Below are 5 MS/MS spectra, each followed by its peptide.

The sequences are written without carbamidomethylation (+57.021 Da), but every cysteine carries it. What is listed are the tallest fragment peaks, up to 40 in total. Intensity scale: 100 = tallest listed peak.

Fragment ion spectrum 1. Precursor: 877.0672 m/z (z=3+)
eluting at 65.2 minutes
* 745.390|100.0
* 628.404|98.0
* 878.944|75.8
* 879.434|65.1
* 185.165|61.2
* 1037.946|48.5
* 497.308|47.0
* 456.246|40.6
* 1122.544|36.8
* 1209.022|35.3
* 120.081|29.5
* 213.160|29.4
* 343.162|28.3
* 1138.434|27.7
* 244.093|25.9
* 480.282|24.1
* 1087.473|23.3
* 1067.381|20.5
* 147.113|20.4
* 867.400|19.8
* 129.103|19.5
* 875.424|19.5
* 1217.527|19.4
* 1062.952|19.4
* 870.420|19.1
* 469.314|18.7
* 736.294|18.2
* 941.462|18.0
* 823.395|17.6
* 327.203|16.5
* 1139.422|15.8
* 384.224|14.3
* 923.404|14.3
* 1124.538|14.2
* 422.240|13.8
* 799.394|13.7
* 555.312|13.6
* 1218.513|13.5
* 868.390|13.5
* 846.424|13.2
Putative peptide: LVNEVTEFAKTCVADESAENCDK 0.90
Neutral mass: 2628.180 Da | Residues the ladder does not order: L1-V2, T6-V13, A14-S17, A18-D22
Fragment matches: 147.113: y1, 736.294: y6, 1138.434: y10, 1037.946: y18(2+), 1087.473: y19(2+), 1209.022: y21(2+), 213.160: b2, 327.203: b3, 456.246: b4, 555.312: b5, 129.103: y1-H2O, 185.165: a2, 343.162: VNE internal, 120.081: imm F

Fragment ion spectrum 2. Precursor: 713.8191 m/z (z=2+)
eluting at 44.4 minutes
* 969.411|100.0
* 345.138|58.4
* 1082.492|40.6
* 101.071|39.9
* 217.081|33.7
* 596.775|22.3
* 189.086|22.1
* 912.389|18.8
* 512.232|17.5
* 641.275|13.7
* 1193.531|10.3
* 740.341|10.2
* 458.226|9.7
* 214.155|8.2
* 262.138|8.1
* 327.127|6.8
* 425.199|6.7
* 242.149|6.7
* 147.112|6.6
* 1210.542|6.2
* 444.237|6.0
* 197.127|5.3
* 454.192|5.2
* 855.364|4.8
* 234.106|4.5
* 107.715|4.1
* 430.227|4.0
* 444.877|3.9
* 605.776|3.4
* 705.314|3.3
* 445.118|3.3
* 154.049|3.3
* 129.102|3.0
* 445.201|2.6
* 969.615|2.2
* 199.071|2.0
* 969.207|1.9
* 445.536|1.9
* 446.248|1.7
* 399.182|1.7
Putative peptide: SEQLGGDVESYDK 0.99
Neutral mass: 1425.624 Da | Residues the ladder does not order: S1-E2
Fragment matches: 147.112: y1, 262.138: y2, 425.199: y3, 512.232: y4, 641.275: y5, 740.341: y6, 855.364: y7, 912.389: y8, 969.411: y9, 1082.492: y10, 1210.542: y11, 605.776: y11(2+), 217.081: b2, 345.138: b3, 458.226: b4, 129.102: y1-H2O, 1193.531: y11-NH3, 596.775: y11-H2O(2+), 199.071: b2-H2O, 327.127: b3-H2O, 189.086: a2, 430.227: a4, 214.155: QL-CO internal, 242.149: QL internal, 101.071: imm Q

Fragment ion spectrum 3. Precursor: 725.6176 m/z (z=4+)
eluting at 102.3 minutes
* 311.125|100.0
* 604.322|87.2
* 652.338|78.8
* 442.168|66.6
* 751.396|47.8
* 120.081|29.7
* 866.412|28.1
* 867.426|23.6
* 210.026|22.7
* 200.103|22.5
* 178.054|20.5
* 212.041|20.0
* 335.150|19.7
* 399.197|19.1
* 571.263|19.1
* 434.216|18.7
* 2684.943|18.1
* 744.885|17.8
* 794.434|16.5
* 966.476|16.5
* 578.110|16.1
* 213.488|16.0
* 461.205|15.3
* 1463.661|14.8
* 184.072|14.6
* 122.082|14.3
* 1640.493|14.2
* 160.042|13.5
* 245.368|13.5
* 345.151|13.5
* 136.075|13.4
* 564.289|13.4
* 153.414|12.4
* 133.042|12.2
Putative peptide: AQAQPGVPLGELGQVVECSLDFGLVCR 0.90
Neutral mass: 2898.441 Da | Residues the ladder does not order: A1-Q2, A3-Q4, P5-V7, P8-L20, G23-L24, C26-R27
Fragment matches: 335.150: y2, 434.216: y3, 604.322: y5, 751.396: y6, 866.412: y7, 200.103: b2, 399.197: b4, 652.338: b7, 120.081: imm F, 133.042: imm C(cam)

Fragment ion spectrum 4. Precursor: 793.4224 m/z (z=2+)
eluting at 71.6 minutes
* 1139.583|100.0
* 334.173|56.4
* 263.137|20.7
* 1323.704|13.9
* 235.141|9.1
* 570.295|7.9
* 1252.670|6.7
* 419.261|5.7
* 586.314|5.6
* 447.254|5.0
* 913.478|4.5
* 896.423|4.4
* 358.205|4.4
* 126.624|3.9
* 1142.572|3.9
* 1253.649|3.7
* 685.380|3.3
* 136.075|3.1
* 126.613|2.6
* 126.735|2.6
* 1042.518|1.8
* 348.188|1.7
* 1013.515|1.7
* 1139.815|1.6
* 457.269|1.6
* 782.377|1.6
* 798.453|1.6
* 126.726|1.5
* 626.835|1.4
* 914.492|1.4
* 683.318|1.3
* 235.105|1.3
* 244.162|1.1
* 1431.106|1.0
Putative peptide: VYALPEDLVEVNPK 0.99
Neutral mass: 1584.830 Da | Residues the ladder does not order: V1-Y2, P5-L8, P13-K14
Fragment matches: 244.162: y2, 358.205: y3, 457.269: y4, 586.314: y5, 685.380: y6, 1139.583: y10, 570.295: y10(2+), 1252.670: y11, 626.835: y11(2+), 1323.704: y12, 263.137: b2, 334.173: b3, 447.254: b4, 235.141: a2, 419.261: a4, 235.105: YA internal, 348.188: YAL internal, 683.318: PEDLVE internal, 136.075: imm Y

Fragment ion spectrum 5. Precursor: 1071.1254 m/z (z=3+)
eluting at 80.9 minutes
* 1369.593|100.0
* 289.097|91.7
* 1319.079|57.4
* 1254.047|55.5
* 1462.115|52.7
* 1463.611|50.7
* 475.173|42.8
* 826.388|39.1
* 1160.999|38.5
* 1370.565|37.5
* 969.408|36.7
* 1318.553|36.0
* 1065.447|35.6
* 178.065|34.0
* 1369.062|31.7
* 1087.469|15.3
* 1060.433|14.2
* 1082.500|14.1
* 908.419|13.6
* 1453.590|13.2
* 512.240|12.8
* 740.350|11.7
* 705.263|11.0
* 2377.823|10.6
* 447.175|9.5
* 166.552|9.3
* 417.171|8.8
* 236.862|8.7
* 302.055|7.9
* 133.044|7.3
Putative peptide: CQWTEWFDEDYPKSEQLGGDVESYDK 0.90
Neutral mass: 3210.354 Da | Residues the ladder does not order: C1-Q2, D8-Y11, P12-Q16, G18-D20, V21-E22, S23-K26
Fragment matches: 512.240: y4, 740.350: y6, 969.408: y9, 1082.500: y10, 826.388: y15(2+), 1087.469: y19(2+), 1160.999: y20(2+), 1254.047: y21(2+), 1318.553: y22(2+), 1462.115: y24(2+), 289.097: b2, 475.173: b3, 705.263: b5, 1065.447: b16(2+), 133.044: a1, 447.175: a3

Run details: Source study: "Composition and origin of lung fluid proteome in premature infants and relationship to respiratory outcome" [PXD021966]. Material from Homo sapiens was analysed. Global proteomics of tracheal aspirate and plasma from intubated extremely premature infants with lung injury, to find the composition and origin of lung fluid proteins and candidate biomarkers of later respiratory outcome. This deposit contains tracheal aspirate and plasma runs from different infants. Protease used: trypsin. Fragment spectra were generated by HCD and measured on Q Exactive.